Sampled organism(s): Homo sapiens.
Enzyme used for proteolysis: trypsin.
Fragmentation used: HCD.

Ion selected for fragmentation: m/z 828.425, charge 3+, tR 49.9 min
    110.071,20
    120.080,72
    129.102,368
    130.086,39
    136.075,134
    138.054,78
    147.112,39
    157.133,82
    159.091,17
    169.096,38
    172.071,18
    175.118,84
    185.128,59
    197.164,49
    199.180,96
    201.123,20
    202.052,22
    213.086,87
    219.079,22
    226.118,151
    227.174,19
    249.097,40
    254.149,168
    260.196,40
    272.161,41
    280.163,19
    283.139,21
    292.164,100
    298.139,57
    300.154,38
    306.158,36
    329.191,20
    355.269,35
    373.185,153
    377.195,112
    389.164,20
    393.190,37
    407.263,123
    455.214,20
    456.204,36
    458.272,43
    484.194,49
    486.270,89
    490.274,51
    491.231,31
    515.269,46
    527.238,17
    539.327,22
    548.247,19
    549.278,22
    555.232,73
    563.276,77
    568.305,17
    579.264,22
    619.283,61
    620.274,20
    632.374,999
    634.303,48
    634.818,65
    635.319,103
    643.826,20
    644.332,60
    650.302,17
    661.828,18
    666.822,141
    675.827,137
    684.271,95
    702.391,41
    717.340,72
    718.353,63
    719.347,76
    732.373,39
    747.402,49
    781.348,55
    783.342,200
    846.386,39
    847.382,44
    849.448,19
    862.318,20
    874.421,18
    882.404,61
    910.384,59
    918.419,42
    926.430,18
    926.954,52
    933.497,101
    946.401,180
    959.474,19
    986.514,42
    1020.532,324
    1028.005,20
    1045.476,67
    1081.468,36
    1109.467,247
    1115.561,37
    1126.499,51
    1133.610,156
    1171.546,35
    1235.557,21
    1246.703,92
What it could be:
- AM[Oxidation]QHAEVYYKLISSVDPQFLK - 0.99
Modified residues: oxidation on M2
Molecular formula: C114H175N27O33S
Explained intensity: 67%
Protein: Protein PBDC1 (PBDC1, Q9BVG4)
Assigned peaks: imm. H (110.071); imm. F (120.080); y1-H2O (129.102); y1-NH3 (130.086); imm. Y (136.075); y1 (147.112); int. LI-CO (199.180); int. IS (201.123); int. DP (213.086); b2 (219.079); int. PQ (226.118); int. LI (227.174); y2 (260.196); b3-CH4SO (283.139); int. YK (292.164); int. AEV (300.154); int. KLI (355.269); int. PQF (373.185); int. SSVD (389.164); y3 (407.263); a4 (456.204); b4 (484.194); int. PQFL (486.270); b5-CH4SO (491.231); a5 (527.238); b5 (555.232); b10++ (619.283); b6-CH4SO (620.274); y5 (632.374); b11-H2O++ (666.822); b11++ (675.827); b6 (684.271); b7-CH4SO (719.347); b12++ (732.373); y6 (747.402); b7 (783.342); b8-CH4SO (882.404); y8 (933.497); b8 (946.401); y9 (1020.532); b9-CH4SO (1045.476); a9 (1081.468); b9 (1109.467); y10 (1133.610); y11 (1246.703)